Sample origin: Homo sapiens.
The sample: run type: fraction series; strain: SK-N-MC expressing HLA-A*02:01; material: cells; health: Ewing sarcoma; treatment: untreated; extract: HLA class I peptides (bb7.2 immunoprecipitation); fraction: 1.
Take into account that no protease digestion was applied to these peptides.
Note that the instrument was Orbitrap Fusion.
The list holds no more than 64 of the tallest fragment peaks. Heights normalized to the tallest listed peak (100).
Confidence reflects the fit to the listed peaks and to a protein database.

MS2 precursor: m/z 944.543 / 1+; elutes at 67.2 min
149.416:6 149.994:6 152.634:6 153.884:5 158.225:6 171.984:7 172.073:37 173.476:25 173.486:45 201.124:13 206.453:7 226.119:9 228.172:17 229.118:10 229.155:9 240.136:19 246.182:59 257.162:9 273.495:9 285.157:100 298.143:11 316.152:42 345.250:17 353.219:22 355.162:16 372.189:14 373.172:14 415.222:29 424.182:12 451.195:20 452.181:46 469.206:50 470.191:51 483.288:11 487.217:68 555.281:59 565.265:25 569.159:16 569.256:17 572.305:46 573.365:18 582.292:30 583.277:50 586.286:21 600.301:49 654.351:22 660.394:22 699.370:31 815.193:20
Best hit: NGISDLVKV
Assignment confidence: high
Runners-up: n/a
Share of listed intensity explained: 64%
Precursor neutral mass: 943.536 Da
Residues whose order the peaks leave open: N1-G2, K8-V9
Peak labels:
149.416 6 n/a
149.994 6 n/a
152.634 6 n/a
153.884 5 n/a
158.225 6 n/a
171.984 7 n/a
172.073 37 b2
173.476 25 n/a
173.486 45 n/a
201.124 13 internal IS
206.453 7 n/a
226.119 9 n/a
228.172 17 y2-H2O
229.118 10 internal DL
229.155 9 n/a
240.136 19 n/a
246.182 59 y2
257.162 9 a3
273.495 9 n/a
285.157 100 b3
298.143 11 internal ISD-H2O
316.152 42 internal ISD
345.250 17 y3
353.219 22 n/a
355.162 16 b4-NH3
372.189 14 b4
373.172 14 internal GISD
415.222 29 internal SDLV
424.182 12 n/a
451.195 20 n/a
452.181 46 n/a
469.206 50 b5-H2O
470.191 51 b5-NH3
483.288 11 n/a
487.217 68 b5
555.281 59 n/a
565.265 25 n/a
569.159 16 n/a
569.256 17 n/a
572.305 46 a6
573.365 18 y5
582.292 30 b6-H2O
583.277 50 b6-NH3
586.286 21 n/a
600.301 49 b6
654.351 22 n/a
660.394 22 y6
699.370 31 b7
815.193 20 n/a